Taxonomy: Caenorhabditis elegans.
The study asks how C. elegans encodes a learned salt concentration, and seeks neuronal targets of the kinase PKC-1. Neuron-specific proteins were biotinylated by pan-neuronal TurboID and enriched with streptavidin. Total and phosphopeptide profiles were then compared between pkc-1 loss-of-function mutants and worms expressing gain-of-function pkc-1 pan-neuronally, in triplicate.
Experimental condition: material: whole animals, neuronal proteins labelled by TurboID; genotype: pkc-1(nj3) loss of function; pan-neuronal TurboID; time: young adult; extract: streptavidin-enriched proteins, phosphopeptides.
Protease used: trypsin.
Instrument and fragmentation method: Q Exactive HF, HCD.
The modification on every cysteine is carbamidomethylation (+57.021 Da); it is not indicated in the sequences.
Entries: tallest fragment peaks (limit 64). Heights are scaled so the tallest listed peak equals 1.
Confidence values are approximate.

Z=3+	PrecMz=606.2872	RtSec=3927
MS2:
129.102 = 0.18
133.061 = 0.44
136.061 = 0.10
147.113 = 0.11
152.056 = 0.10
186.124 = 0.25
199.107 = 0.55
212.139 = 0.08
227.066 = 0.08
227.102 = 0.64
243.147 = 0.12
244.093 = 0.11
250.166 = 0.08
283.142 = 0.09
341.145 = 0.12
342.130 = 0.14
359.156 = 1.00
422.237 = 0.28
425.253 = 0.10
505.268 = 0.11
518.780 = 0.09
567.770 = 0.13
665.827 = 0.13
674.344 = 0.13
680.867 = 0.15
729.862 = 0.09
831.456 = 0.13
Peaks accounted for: 133.061 -> y1 | 199.107 -> int(EP-CO) | 227.102 -> int(EP) | 243.147 -> b2 | 244.093 -> y2-H2O | 341.145 -> y3-H2O | 342.130 -> y3-NH3 | 359.156 -> y3 | 425.253 -> b4-H3PO4 | 518.780 -> b9-H3PO4^2+ | 567.770 -> b9^2+ | 665.827 -> b11^2+ | 680.867 -> b12-H3PO4^2+ | 729.862 -> b12^2+
Peptide call: KNS(ph)IKEQEPPVQPEN 90%
Elemental formula: C74H122N21O30P
Monoisotopic mass: 1815.8404 Da
Precursor error: -0.4 ppm
Explained intensity: 69%
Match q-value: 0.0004
Organism: Caenorhabditis elegans
Order not fixed by the main ion series: K1-N2, S3-P9, P10-V11, P13-E14